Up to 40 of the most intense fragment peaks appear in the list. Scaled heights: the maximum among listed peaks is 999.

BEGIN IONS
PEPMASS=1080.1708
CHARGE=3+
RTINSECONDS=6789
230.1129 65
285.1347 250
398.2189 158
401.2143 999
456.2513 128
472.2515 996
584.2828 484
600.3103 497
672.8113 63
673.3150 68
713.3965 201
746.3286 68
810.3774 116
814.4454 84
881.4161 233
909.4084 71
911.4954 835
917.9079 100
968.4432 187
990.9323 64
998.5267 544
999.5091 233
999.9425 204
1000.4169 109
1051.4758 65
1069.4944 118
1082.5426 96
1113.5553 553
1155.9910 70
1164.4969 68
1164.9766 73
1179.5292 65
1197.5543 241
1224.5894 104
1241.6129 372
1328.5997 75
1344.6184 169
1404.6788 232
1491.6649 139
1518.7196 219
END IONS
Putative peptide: FHLGEPEASTQFM(ox)TQNYQDSPTLQAPRE, probability 99%
Elemental formula: C140H208N38O49S; Precursor error: +7.2 ppm; Bonds covered: 21 of 27
Matched peaks:
| m/z | ion |
|---|---|
| 401.2143 | y3 +PRE |
| 472.2515 | y4 +A |
| 600.3103 | y5 +Q |
| 713.3965 | y6 +L |
| 814.4454 | y7 +T |
| 911.4954 | y8 +P |
| 456.2513 | y8^2+ |
| 998.5267 | y9 +S |
| 1113.5553 | y10 +D |
| 1241.6129 | y11 +Q |
| 1404.6788 | y12 +Y |
| 1518.7196 | y13 +N |
| 1179.5292 | y20^2+ |
| 285.1347 | b2 +FH |
| 398.2189 | b3 +L |
| 584.2828 | b5 +GE |
| 810.3774 | b7 +PE |
| 881.4161 | b8 +A |
| 968.4432 | b9 +S |
| 1069.4944 | b10 +T |
| 1197.5543 | b11 +Q |
| 1344.6184 | b12 +F |
| 672.8113 | b12^2+ |
| 1491.6649 | b13 +M(ox) |
| 746.3286 | b13^2+ |
| 917.9079 | b16^2+ +TQN |
| 1164.4969 | b20^2+ |
| 1224.5894 | y11-NH3 |
| 1051.4758 | b10-H2O |
| 990.9323 | b17-NH3^2+ |
| 1155.9910 | b20-NH3^2+ |
| 230.1129 | int. TQ |
| 673.3150 | b12^2+ isotope |

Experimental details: Sample from Homo sapiens. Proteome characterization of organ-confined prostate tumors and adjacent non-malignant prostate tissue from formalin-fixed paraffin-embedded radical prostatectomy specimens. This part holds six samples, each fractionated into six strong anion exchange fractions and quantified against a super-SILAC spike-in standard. Conditions of this sample: material: prostate tissue, FFPE radical prostatectomy; extract: whole cell protein extract, FASP digest; method: super-SILAC spike-in, SAX fractionation, Q Exactive. Fragmentation technique: HCD.